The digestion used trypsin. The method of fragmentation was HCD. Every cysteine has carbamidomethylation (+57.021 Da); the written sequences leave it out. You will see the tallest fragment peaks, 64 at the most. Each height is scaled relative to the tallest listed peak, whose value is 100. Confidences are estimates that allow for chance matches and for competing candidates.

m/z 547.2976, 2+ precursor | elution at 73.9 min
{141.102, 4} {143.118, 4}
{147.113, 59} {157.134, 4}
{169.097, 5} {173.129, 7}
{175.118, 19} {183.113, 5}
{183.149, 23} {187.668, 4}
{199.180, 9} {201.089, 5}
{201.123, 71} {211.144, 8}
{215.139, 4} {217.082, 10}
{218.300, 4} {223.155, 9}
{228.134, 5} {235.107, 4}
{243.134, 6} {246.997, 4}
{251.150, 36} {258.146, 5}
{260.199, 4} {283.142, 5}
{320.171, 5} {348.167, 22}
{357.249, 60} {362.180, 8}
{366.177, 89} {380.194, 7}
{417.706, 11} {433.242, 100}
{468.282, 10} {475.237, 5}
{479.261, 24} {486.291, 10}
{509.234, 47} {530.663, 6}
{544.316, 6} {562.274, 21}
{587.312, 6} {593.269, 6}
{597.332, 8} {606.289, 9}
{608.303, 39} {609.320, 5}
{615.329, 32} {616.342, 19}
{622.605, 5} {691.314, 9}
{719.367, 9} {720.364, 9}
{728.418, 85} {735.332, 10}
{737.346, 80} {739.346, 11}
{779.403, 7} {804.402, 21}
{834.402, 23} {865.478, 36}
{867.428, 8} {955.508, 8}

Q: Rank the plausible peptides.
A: DIHLEEPIK
Match probability: 99%
Competing matches: none

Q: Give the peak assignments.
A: y7^2 433.242 | b3 366.177 | y6 728.418 | b6 737.346 | a2 201.123 | y3 357.249 | y1 147.113 | int(HLEE) 509.234 | b5 608.303 | int(IH) 251.150 | y7 865.478 | y5 615.329 | b4 479.261 | b7 834.402 | int(PI-28) 183.149 | b3-18 348.167 | b7^2 417.706 | y4-18 468.282 | y4 486.291 | int(IH-28) 223.155 | int(HLE-18) 362.180 | int(PI) 211.144 | int(HLE) 380.194 | int(LE) 243.134 | int(LE-28) 215.139 | y2 260.199

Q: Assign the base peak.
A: For m/z 433.242, the assignment is y7^2: the last 7 residues (HLEEPIK), charge 2+.

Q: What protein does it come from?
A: Large ribosomal subunit protein bL9 (rplI, Q6MRP1, Bdellovibrio bacteriovorus), residues 113 to 121.